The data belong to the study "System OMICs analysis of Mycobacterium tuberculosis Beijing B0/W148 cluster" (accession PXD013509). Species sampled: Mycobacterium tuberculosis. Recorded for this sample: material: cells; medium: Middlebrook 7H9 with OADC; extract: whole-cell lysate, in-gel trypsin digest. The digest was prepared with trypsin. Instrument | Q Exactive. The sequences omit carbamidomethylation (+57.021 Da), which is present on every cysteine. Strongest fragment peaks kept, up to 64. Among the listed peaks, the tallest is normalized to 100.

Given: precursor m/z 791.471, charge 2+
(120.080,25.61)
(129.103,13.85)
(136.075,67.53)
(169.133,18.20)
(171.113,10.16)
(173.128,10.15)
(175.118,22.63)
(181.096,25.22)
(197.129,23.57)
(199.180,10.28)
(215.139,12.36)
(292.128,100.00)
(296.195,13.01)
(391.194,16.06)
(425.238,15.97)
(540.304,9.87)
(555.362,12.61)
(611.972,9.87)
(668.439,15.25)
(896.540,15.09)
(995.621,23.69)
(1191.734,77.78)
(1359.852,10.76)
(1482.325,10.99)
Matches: {"YQVPVVEVILPAVR": "confident, 99%"}
Mods: none
Elemental formula: C75H124N18O19
Bond coverage: 7 of 13
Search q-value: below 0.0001
From protein: Glutamate racemase (murI, P9WPW9)
Protein positions: 90-103
Organism: Mycobacterium tuberculosis
Fragment assignments: 136.075: imm. Y | 169.133: int(VP-CO) | 171.113: int(AV) | 175.118: y1 | 197.129: int(VP) | 292.128: b2 | 296.195: int(VPV) | 391.194: b3 | 425.238: int(PVVE) | 555.362: y5 | 668.439: y6 | 896.540: y8 | 995.621: y9 | 1191.734: y11